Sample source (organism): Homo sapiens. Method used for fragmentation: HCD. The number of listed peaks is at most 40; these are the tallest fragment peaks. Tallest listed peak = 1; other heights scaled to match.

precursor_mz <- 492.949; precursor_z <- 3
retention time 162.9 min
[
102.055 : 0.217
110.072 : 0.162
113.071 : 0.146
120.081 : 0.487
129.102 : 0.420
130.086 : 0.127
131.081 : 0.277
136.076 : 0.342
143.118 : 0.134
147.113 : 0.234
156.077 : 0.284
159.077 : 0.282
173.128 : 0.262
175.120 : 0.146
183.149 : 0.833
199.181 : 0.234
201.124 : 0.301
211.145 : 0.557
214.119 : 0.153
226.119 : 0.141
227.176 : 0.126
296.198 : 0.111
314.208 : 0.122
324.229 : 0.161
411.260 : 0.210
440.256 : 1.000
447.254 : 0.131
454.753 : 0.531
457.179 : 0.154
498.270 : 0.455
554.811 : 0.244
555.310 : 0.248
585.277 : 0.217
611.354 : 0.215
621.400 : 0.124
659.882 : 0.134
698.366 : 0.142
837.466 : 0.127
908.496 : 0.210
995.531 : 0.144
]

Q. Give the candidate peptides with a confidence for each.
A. GTPLISPLIKWDH
Conf.: 99%
Other contenders: none

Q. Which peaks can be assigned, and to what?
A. y11^3 = 440.26 | y7^2 = 454.75 | y8^2 = 498.27 | y1 = 156.08 | b2 = 159.08 | a2 = 131.08 | y9^2 M+1 = 555.31 | y9^2 = 554.81 | y4 = 585.28 | y10^2 = 611.35 | int(PLIS) = 411.26 | y7 = 908.50 | imm. H = 110.07 | int(PLI) = 324.23 | y3 = 457.18 | y8 = 995.53 | y5 = 698.37 | y11^2 = 659.88 | int(PLISPL) = 621.40 | int(LIS) = 314.21 | int(LIS-18) = 296.20